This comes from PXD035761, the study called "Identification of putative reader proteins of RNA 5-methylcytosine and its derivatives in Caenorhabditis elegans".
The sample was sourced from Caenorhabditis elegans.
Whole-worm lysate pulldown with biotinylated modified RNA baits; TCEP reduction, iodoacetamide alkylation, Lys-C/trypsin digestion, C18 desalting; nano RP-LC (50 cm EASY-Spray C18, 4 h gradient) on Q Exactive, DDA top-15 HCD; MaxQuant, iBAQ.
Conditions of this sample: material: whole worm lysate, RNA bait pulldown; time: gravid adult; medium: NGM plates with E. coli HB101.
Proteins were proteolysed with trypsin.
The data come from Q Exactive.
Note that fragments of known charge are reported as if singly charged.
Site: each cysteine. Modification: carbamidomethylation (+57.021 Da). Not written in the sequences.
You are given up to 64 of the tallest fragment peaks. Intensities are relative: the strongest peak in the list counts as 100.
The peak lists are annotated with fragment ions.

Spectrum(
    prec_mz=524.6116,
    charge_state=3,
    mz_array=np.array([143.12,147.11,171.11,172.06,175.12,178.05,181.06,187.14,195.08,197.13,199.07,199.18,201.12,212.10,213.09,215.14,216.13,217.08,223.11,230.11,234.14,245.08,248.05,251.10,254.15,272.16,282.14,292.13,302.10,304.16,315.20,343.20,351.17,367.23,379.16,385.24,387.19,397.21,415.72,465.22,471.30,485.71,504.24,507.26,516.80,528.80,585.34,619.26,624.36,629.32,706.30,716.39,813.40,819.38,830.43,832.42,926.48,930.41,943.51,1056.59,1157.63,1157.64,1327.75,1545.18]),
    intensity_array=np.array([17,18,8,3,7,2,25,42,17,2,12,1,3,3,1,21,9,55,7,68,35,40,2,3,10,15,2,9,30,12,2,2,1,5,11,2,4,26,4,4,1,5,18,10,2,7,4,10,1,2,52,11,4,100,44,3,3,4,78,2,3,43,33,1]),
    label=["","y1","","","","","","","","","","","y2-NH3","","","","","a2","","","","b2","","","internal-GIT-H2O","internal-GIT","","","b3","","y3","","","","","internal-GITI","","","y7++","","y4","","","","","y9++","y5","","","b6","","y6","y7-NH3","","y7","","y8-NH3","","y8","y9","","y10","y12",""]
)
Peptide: DEGITILNMNRPAK
Match confidence: high
Chemical formula: C66H114N20O22S
Precursor mass error: -0.5 ppm
Share of listed intensity explained: 42%
Cleavages seen: 11 of 13
Protein match: Enoyl-CoA hydratase, mitochondrial (ech-5, O45106)
Residues: 39-52
Protein's organism: Caenorhabditis elegans